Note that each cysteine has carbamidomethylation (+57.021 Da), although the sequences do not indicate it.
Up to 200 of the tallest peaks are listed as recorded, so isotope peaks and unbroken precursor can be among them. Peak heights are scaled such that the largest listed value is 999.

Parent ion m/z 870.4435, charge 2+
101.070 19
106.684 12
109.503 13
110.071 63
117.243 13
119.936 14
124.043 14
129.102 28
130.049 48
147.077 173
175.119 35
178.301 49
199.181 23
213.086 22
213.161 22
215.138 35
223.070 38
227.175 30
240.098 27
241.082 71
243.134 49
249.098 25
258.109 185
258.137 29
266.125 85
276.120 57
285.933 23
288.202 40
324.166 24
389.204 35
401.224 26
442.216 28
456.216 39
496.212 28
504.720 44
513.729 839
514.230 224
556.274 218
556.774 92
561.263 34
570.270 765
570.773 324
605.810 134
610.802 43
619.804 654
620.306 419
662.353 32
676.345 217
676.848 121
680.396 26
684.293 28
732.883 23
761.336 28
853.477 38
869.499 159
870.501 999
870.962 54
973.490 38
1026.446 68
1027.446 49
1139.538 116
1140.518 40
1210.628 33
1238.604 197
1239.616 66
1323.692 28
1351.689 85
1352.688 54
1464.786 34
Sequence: HQHGSHGGLDIVIIEQ (confident)
Elemental formula: C75H118N24O24 | Theoretical neutral mass: 1738.8751 Da | Mass error: -1.5 ppm | Protein: Semenogelin-1 (SEMG1, P04279) | Location: 426-441 | Organism: Homo sapiens
Assigned peaks: 101.070 imm(Q), 110.071 imm(H), 130.049 y_1-NH3, 147.077 y_1, 199.181 int(II-CO), 213.161 int(IV), 215.138 int(IE-CO), 227.175 int(II), 243.134 int(IE), 249.098 b_2-NH3, 258.109 y_2-H2O, 266.125 b_2, 276.120 y_2, 389.204 y_3, 456.216 b_9²⁺, 504.720 b_10-H2O²⁺, 513.729 b_10²⁺, 514.230 b_10²⁺ 13C, 561.263 b_11-H2O²⁺, 570.270 b_11²⁺, 570.773 b_11²⁺ 13C, 610.802 b_12-H2O²⁺, 619.804 b_12²⁺, 620.306 b_12²⁺ 13C, 676.345 b_13²⁺, 676.848 b_13²⁺ 13C, 684.293 b_6, 732.883 b_14²⁺, 1026.446 b_10, 1027.446 b_10 13C, 1139.538 b_11, 1238.604 b_12, 1239.616 b_12 13C, 1323.692 a_13, 1351.689 b_13, 1352.688 b_13 13C, 1464.786 b_14

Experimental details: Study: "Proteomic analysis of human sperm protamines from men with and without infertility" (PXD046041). Sample organism: Homo sapiens. Proteins were subjected to digestion with trypsin. MS/MS acquired on Orbitrap Fusion Lumos.